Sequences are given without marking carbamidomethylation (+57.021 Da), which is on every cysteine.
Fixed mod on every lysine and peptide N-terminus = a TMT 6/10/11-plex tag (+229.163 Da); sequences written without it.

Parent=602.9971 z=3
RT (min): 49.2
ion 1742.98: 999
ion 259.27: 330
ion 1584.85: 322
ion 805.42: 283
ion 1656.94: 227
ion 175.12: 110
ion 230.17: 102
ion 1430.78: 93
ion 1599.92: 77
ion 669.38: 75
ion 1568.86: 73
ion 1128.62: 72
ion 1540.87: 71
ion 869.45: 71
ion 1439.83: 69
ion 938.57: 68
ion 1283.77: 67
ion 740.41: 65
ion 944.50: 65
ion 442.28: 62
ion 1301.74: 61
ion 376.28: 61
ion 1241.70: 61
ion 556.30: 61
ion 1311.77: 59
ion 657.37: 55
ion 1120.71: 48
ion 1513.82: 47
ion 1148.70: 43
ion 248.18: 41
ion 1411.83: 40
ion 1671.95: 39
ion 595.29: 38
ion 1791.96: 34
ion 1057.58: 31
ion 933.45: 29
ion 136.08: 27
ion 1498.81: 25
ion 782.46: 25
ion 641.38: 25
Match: M(ox)ENLLRPIYQER, 90%
PTMs: oxidation on M1
Elemental formula: C76[13C]4H132N21[15N]O23S
Mass error: +1.9 ppm
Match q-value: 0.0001
Taxon: Bacillus subtilis
Neutral mass: 1805.969 Da
Order not shown by the fragments: N3-R6, P7-I8, Y9-E11
Fragment assignments:
* 136.08 = immonium Y
* 175.12 = y1
* 230.17 = intact tag
* 556.30 = b3-CH4SO
* 595.29 = y4
* 669.38 = b4-CH4SO
* 782.46 = b5-CH4SO
* 805.42 = y6
* 938.57 = b6-CH4SO
* 944.50 = y7-NH3
* 1057.58 = y8-NH3
* 1148.70 = b8-CH4SO
* 1301.74 = y10
* 1311.77 = b9-CH4SO
* 1430.78 = y11
* 1439.83 = b10-CH4SO

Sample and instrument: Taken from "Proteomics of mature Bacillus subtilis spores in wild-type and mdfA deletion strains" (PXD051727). The sample was obtained from Bacillus subtilis PY79. Recorded for this sample: strain: PY79; material: mature spores; extract: high pH reversed-phase peptide fraction; fraction: 4. Enzymatic digestion was performed using trypsin. The instrument was Orbitrap Fusion.